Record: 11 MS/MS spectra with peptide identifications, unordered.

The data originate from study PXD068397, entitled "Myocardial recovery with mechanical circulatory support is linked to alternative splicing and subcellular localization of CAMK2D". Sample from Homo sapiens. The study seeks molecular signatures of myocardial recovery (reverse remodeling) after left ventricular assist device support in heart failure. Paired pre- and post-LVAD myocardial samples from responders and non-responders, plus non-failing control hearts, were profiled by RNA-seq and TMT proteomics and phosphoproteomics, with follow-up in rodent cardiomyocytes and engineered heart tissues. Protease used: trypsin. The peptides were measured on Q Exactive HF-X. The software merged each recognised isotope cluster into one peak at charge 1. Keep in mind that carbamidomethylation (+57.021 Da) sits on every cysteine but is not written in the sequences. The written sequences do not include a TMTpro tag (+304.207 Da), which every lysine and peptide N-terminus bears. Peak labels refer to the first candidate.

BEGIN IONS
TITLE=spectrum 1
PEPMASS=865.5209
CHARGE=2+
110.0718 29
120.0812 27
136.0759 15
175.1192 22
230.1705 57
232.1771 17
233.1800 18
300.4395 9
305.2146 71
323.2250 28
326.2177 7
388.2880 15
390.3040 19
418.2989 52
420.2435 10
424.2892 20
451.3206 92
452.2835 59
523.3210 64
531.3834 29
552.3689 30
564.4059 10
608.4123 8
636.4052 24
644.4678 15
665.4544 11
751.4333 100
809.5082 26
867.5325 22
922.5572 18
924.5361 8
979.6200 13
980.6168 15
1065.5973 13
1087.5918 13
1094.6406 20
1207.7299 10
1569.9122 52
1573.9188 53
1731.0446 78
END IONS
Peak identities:
120.0812,F immonium
305.2146,whole tag
424.2892,a1
451.3206,y1
452.2835,b1
523.3210,b2
552.3689,y2
608.4123,a3
636.4052,b3
665.4544,y3
751.4333,b4
809.5082,y5
979.6200,y7
980.6168,y7 13C
1065.5973,b8
1094.6406,y8
1207.7299,y9
Candidate peptides:
1. FAIDIGGSLTK (99%)
Formula: C67[13C]14H134N14[15N]4O22; Matched intensity: 50%; Bonds covered: 8 of 10; Protein's organism: Homo sapiens

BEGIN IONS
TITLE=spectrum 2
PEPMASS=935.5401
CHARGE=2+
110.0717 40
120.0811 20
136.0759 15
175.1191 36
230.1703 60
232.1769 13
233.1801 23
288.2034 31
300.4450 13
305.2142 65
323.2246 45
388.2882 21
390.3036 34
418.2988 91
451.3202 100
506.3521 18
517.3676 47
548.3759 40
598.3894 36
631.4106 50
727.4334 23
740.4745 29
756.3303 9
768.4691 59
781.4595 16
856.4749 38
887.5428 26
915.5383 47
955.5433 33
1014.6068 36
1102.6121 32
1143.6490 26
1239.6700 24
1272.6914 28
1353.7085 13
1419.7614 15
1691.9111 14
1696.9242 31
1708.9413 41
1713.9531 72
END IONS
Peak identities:
110.0717,H immonium
120.0811,F immonium
305.2142,whole tag
390.3036,a1
418.2988,b1
451.3202,y1
517.3676,b2
598.3894,y2
631.4106,b3
727.4334,y3
740.4745,a4
768.4691,b4
856.4749,y4
887.5428,a5
915.5383,b5
955.5433,y5
1014.6068,b6
1102.6121,y6
1143.6490,b7
1239.6700,y7
1272.6914,b8
1353.7085,y8
1419.7614,b9
Candidate peptides:
1. LVNHFVEEFK (99%)
Formula: C76[13C]14H138N16[15N]4O22; Matched intensity: 65%; Bonds covered: 9 of 9; Protein's organism: Homo sapiens

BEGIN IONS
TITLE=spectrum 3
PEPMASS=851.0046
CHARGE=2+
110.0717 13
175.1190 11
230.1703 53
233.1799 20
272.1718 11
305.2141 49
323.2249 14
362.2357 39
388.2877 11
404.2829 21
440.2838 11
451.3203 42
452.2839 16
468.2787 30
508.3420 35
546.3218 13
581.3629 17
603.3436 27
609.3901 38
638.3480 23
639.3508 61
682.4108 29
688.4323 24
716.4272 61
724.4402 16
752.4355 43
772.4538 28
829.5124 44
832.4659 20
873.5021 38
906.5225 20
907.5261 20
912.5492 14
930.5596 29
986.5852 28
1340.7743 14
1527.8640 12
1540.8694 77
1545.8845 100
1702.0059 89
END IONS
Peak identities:
305.2141,whole tag
440.2838,a1
451.3203,y1
468.2787,b1
581.3629,b2
682.4108,b3
906.5225,y6
907.5261,y6 13C
Candidate peptides:
1. YITLPAGTEK (90%)
Formula: C66[13C]14H131N13[15N]4O22; Matched intensity: 17%; Bonds covered: 5 of 9; Protein's organism: Homo sapiens

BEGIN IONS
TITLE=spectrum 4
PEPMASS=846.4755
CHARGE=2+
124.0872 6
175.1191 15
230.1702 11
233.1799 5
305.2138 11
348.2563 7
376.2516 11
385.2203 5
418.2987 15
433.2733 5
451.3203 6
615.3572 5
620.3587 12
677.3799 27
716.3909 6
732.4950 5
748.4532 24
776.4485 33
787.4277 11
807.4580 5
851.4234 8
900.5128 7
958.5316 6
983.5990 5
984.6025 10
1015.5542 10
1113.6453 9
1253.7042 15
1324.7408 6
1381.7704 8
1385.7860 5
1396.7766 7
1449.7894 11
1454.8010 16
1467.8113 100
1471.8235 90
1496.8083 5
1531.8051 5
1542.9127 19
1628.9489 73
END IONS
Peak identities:
175.1191,y1
305.2138,whole tag
348.2563,a1
376.2516,b1
385.2203,y3-17
433.2733,b2
615.3572,y5
716.3909,b5-64
787.4277,b6-64
851.4234,b6
900.5128,b7-64
983.5990,y9
Candidate peptides:
1. AGM[+15.9949]EAALLNVNLR (90%)
Formula: C66[13C]7H127N19[15N]2O22S; Matched intensity: 15%; Bonds covered: 6 of 12; Protein's organism: Homo sapiens

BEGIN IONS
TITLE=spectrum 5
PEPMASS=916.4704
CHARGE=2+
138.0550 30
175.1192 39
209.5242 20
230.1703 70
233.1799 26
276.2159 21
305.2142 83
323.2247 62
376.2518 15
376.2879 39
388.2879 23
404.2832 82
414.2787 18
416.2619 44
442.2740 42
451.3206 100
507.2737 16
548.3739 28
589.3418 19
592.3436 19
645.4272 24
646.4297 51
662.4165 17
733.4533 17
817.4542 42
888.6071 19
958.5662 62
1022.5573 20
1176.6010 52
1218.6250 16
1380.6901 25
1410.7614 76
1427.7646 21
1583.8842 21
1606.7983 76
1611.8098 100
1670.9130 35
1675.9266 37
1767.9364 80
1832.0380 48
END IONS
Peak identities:
175.1192,y1
305.2142,whole tag
416.2619,y3
592.3436,b3-64
1176.6010,y10
1380.6901,y12
Candidate peptides:
1. M[+15.9949]GFPATTFQDIQR (90%)
Formula: C75[13C]7H127N19[15N]2O24S; Matched intensity: 16%; Bonds covered: 4 of 12; Protein's organism: Homo sapiens

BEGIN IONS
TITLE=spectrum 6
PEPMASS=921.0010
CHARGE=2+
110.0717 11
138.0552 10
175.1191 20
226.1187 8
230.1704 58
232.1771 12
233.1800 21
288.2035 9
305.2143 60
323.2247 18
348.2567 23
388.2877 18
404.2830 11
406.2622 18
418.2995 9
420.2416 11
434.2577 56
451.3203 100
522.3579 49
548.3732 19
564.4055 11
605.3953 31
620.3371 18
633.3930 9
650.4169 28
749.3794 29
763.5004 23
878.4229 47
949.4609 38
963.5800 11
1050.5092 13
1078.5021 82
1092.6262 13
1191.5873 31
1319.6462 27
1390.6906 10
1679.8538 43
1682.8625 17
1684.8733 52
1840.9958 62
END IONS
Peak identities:
305.2143,whole tag
406.2622,a1
434.2577,b1
451.3203,y1
522.3579,y2
620.3371,b2
633.3930,y3-17
650.4169,y3
749.3794,b3
763.5004,y4
878.4229,b4
949.4609,b5
963.5800,y6
1050.5092,a6
1078.5021,b6
1092.6262,y7
1191.5873,b7
1319.6462,b8
1390.6906,b9
1840.9958,p
Candidate peptides:
1. EWEEAELQAK (99%)
Formula: C70[13C]14H131N15[15N]4O26; Matched intensity: 64%; Bonds covered: 9 of 9; Protein's organism: Homo sapiens

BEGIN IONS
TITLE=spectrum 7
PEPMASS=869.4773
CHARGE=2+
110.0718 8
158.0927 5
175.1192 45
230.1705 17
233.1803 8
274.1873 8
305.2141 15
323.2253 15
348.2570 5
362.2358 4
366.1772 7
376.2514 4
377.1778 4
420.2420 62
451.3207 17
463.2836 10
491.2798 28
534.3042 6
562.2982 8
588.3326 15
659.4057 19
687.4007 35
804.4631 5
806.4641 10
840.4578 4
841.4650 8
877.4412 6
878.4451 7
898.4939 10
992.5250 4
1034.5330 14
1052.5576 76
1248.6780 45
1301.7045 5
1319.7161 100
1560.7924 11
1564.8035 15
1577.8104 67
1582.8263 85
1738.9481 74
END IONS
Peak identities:
158.0927,y1-17
175.1192,y1
305.2141,whole tag
366.1772,int(PGGPG)
377.1778,y3
420.2420,b1
463.2836,a2
491.2798,b2
588.3326,b3
659.4057,a4
687.4007,b4
840.4578,y8
841.4650,b6
898.4939,b7
1034.5330,y11-17
1052.5576,b9
1248.6780,b11
Candidate peptides:
1. DAPVPGGPGPVLSDR (99%)
Formula: C70[13C]7H125N19[15N]2O24; Matched intensity: 45%; Bonds covered: 10 of 14; Protein's organism: Homo sapiens

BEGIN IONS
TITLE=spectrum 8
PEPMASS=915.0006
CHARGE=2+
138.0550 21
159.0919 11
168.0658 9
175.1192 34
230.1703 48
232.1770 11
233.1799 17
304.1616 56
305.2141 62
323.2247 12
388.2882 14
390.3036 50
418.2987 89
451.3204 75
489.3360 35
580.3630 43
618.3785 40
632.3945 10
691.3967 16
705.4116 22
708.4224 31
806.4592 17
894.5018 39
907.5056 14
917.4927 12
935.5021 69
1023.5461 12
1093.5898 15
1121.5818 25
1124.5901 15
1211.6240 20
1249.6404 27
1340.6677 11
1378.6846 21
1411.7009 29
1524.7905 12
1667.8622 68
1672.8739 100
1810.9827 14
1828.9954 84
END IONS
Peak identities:
159.0919,W immonium
305.2141,whole tag
390.3036,a1
418.2987,b1
451.3204,y1
489.3360,b2
580.3630,y2
618.3785,b3
691.3967,y3-17
705.4116,b4
708.4224,y3
806.4592,b5
894.5018,y4
907.5056,a6
917.4927,b6-18
935.5021,b6
1023.5461,y5
1093.5898,a7
1121.5818,b7
1124.5901,y6
1211.6240,y7
1249.6404,b8
1340.6677,y8
1378.6846,b9
1411.7009,y9
1828.9954,p
Candidate peptides:
1. IAESTEWQEK (99%)
Formula: C69[13C]14H131N15[15N]4O26; Matched intensity: 67%; Bonds covered: 9 of 9; Protein's organism: Homo sapiens

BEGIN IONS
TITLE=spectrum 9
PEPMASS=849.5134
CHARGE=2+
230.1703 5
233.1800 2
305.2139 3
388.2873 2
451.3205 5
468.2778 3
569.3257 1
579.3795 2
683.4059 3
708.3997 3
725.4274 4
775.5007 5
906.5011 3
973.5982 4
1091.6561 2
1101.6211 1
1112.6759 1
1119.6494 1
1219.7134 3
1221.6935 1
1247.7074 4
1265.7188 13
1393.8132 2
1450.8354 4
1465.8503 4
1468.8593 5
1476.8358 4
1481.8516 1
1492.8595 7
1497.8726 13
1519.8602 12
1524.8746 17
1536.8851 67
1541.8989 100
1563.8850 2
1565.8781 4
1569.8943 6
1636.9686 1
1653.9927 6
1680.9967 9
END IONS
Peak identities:
305.2139,whole tag
451.3205,y1
468.2778,b1
569.3257,b2
579.3795,y2
708.3997,b3-17
725.4274,b3
775.5007,y4
906.5011,b5-17
973.5982,y6
1091.6561,a7
1112.6759,y7-17
1119.6494,b7
1219.7134,a8
1247.7074,b8
Candidate peptides:
1. YTRPTPVQK (90%)
Formula: C65[13C]14H130N16[15N]4O20; Matched intensity: 13%; Bonds covered: 6 of 8

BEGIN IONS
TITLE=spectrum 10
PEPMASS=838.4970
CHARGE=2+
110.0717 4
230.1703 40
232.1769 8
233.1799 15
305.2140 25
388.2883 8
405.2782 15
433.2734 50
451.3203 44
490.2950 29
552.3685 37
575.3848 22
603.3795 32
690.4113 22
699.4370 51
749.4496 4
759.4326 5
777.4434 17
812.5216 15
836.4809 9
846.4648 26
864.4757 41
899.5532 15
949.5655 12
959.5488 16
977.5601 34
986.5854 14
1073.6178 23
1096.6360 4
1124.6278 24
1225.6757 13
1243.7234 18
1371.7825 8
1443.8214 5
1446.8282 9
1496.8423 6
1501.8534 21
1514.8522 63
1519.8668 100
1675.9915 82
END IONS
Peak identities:
305.2140,whole tag
405.2782,a1
433.2734,b1
451.3203,y1
490.2950,b2
552.3685,y2
575.3848,a3
603.3795,b3
690.4113,b4
699.4370,y3
749.4496,a5
759.4326,b5-18
777.4434,b5
812.5216,y4
836.4809,a6
846.4648,b6-18
864.4757,b6
899.5532,y5
949.5655,a7
959.5488,b7-18
977.5601,b7
986.5854,y6
1073.6178,y7
1096.6360,a8
1124.6278,b8
1225.6757,b9
1243.7234,y9
1675.9915,p
Candidate peptides:
1. QGLSSSIFTK (99%)
Formula: C63[13C]14H128N14[15N]4O22; Matched intensity: 71%; Bonds covered: 9 of 9; Protein's organism: Homo sapiens

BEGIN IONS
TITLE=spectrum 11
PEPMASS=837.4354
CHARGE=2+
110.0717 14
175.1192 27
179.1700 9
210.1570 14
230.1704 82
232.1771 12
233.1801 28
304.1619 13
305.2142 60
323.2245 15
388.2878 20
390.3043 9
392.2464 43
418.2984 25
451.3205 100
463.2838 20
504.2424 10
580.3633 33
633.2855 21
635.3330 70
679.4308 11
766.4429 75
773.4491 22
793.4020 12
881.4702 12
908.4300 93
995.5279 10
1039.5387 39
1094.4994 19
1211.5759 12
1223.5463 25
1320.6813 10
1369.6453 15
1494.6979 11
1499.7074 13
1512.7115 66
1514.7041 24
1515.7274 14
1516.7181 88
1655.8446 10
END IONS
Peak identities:
305.2142,whole tag
392.2464,b1
451.3205,y1
463.2838,b2
580.3633,y2
635.3330,b4
766.4429,y3
793.4020,b6
881.4702,y4
908.4300,b7
1039.5387,y6
1094.4994,b8
1223.5463,b9
Candidate peptides:
1. SAGDGTDWEK (99%)
Formula: C60[13C]14H114N14[15N]4O25; Matched intensity: 50%; Bonds covered: 7 of 9; Protein's organism: Homo sapiens